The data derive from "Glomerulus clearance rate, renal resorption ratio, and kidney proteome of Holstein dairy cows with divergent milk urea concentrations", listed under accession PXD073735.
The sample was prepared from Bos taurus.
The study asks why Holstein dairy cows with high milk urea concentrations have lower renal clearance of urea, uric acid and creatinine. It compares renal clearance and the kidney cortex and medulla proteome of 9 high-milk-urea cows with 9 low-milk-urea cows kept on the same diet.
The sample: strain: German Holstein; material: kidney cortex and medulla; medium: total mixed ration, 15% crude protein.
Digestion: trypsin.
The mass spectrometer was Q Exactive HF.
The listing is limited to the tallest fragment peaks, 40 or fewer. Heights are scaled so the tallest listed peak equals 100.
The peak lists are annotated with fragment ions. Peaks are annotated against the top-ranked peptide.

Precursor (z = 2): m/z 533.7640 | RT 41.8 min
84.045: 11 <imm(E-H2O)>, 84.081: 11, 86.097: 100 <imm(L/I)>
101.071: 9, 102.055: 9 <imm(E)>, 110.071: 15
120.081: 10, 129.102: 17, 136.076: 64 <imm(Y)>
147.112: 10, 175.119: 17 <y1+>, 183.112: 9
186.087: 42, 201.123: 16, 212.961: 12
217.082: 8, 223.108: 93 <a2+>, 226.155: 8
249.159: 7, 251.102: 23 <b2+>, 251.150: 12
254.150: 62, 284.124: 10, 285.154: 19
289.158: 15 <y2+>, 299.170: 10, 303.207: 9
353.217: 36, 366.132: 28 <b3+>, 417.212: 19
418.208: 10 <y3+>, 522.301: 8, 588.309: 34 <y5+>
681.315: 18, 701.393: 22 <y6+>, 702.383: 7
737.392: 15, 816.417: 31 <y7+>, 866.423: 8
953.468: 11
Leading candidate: SYDLGIENR, 99%
PTMs: none | Formula: C45H71N13O17 | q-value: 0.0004 | Protein match: Isocitrate dehydrogenase [NADP] cytoplasmic (IDH1, Q9XSG3) | Taxon: Bos taurus | Neutral mass: 1065.513 Da | Specificity: one end was not made by the enzyme